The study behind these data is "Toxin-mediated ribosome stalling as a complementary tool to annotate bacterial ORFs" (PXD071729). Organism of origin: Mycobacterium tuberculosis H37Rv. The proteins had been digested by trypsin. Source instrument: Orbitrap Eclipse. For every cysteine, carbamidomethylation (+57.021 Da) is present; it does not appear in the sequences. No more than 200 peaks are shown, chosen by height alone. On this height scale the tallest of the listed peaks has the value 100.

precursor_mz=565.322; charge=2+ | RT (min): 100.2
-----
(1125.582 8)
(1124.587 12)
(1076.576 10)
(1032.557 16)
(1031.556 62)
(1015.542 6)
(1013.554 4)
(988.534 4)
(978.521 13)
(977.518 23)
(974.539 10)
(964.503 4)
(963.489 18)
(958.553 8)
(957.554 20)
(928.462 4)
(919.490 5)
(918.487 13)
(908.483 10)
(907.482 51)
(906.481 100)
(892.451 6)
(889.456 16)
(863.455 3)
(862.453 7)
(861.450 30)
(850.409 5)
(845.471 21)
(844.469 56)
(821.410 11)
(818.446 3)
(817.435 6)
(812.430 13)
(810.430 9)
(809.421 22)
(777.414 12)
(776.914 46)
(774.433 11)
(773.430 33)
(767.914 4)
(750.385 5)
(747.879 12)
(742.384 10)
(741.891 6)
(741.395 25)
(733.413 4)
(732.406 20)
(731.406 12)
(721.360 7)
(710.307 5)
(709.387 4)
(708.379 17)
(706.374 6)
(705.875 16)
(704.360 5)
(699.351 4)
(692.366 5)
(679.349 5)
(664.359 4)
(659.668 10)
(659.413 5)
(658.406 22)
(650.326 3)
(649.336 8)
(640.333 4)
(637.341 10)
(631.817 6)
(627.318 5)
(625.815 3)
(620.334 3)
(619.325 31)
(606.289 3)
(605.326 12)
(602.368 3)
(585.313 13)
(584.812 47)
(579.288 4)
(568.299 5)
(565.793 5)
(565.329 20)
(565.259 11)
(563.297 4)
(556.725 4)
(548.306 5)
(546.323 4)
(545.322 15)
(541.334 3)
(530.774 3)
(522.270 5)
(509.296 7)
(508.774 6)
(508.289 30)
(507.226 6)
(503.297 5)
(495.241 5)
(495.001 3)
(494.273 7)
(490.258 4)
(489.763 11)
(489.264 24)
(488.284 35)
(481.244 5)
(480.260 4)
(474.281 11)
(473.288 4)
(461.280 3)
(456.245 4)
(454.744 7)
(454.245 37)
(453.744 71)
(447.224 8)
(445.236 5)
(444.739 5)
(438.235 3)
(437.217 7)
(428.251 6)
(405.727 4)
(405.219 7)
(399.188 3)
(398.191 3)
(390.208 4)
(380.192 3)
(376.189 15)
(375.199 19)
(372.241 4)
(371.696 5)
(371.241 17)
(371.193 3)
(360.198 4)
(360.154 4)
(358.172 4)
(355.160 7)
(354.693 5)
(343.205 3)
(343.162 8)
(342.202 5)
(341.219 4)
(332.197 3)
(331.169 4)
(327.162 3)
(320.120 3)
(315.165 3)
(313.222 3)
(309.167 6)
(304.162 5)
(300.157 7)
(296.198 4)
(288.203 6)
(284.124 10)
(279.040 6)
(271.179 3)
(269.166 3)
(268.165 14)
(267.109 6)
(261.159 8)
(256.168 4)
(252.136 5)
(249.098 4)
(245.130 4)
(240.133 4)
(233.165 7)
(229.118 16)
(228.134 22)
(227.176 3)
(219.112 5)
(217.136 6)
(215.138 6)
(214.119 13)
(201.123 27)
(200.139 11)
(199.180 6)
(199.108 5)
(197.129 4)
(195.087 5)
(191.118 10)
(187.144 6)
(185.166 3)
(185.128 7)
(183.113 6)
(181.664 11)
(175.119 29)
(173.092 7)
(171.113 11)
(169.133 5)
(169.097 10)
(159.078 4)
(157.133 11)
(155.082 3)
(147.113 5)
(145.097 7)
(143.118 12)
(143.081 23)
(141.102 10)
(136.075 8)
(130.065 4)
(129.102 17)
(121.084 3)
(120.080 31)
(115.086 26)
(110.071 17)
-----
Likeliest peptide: ATIADLAWLR
Confidence: 0.90
PTMs: none
Formula: C52H84N14O14
Share of listed intensity explained: 13%
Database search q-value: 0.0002
Protein's organism: Mycobacterium tuberculosis
Measured neutral mass: 1128.629 Da
Order taken from the database: A1-T2
Peak identities:
* 145.097 = a2
* 155.082 = b2-H2O
* 173.092 = b2
* 175.119 = y1
* 268.165 = b3-H2O
* 269.166 = b3-H2O isotope
* 271.179 = y2-NH3
* 288.203 = y2
* 474.281 = y3
* 545.322 = y4
* 546.323 = y4 isotope
* 658.406 = y5
* 659.413 = y5 isotope
* 773.430 = y6
* 774.433 = y6 isotope
* 844.469 = y7
* 845.471 = y7 isotope
* 957.554 = y8
* 958.553 = y8 isotope
Another precursor seems to contribute: AAAAIEHGIELMLAER, charge 3, m/z 565.63; its peaks: b2 143.081, b3 214.119, y2 304.162, y3 375.199, y4 488.284, y5 619.325, b8 721.360, y6 732.406, y7 861.450, b10 963.489, y8 974.539, y9 1031.556, b11 1076.576